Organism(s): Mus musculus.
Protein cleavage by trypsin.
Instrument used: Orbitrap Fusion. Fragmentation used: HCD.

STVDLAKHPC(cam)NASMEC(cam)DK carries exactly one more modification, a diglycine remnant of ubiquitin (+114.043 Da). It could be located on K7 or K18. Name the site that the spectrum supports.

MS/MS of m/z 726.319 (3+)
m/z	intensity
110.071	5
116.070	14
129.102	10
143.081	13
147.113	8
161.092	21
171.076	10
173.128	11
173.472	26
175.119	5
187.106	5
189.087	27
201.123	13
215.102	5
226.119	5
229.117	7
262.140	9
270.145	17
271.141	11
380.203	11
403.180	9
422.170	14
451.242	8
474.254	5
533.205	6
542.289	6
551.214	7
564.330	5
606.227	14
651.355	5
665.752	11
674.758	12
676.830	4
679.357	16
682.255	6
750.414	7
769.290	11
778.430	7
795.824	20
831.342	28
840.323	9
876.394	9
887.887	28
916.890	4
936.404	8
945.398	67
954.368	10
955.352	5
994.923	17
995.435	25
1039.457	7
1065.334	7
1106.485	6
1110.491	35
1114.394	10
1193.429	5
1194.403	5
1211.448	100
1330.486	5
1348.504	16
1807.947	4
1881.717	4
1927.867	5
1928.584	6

Evidence: y3 at 422.170, y10 at 1211.448 and y11 at 1348.504. Fits K7. Does not fit K18. The site is K7, and the peptide is written STVDLAK(gg)HPC(cam)NASMEC(cam)DK.

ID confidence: 99%
Fragment assignments: {"y10": 1211.45, "y15 2+": 945.40, "y13 2+": 831.34, "y14 2+": 887.89, "b2": 189.09, "a2": 161.09, "y12 2+": 795.82, "y16 2+": 994.92, "b3-H2O": 270.15, "y11": 1348.50, "y3": 422.17, "y10 2+": 606.23, "TV internal": 201.12, "y11 2+": 674.76, "y6": 769.29, "y11-H2O 2+": 665.75, "TV-CO internal": 173.13, "K(gg)H internal": 380.20, "y9": 1114.39, "b2-H2O": 171.08, "y8": 954.37, "y1-H2O": 129.10, "y2": 262.14, "y7": 840.32, "b4": 403.18, "y15-H2O 2+": 936.40, "y1": 147.11, "AK(gg)H internal": 451.24, "DL internal": 229.12, "y4": 551.21, "y5": 682.26, "y4-H2O": 533.21, "VD internal": 215.10, "imm(H)": 110.07, "y10-H2O": 1193.43, "VD-CO internal": 187.11, "y11-H2O": 1330.49}